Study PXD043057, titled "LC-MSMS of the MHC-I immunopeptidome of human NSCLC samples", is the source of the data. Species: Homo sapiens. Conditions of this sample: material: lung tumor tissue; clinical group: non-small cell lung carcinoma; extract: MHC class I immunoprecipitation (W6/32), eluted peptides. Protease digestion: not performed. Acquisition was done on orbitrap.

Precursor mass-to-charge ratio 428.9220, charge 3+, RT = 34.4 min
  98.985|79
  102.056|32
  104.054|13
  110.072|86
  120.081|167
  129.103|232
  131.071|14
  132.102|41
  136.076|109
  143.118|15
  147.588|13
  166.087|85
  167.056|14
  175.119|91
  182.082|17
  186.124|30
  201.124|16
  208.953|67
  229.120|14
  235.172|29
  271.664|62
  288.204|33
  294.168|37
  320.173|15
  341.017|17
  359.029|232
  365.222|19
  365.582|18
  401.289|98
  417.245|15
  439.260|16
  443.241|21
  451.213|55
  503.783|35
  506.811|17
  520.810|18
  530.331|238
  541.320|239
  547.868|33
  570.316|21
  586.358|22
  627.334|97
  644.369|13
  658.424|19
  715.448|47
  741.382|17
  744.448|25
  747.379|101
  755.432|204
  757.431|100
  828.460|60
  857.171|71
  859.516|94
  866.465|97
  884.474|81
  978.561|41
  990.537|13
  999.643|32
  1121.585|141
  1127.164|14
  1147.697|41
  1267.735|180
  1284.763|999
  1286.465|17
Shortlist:
  HRYLGKEILR, probability 99%
Modifications: none
Molecular formula: C58H97N19O14
Calculated monoisotopic mass: 1283.7462 Da
Mass error: -1.6 ppm
Matched intensity: 48%
Bond coverage: 9 of 9
From protein: Fc receptor-like protein 5 (FCRL5, Q96RD9)
Location: 59-68
Precursor neutral mass: 1283.744 Da
Residues whose order the peaks leave open: none
Peak labels: immonium E 102.056, immonium H 110.072, immonium Y 136.076, b2^2 147.588, y1 175.119, b3^2 229.120, y2 288.204, b2 294.168, y3 401.289, y4 530.331, b4 570.316, b5 627.334, y5 658.424, y6 715.448, b6 755.432, b7-H2O 866.465, b7 884.474, y9 1147.697, p 1284.763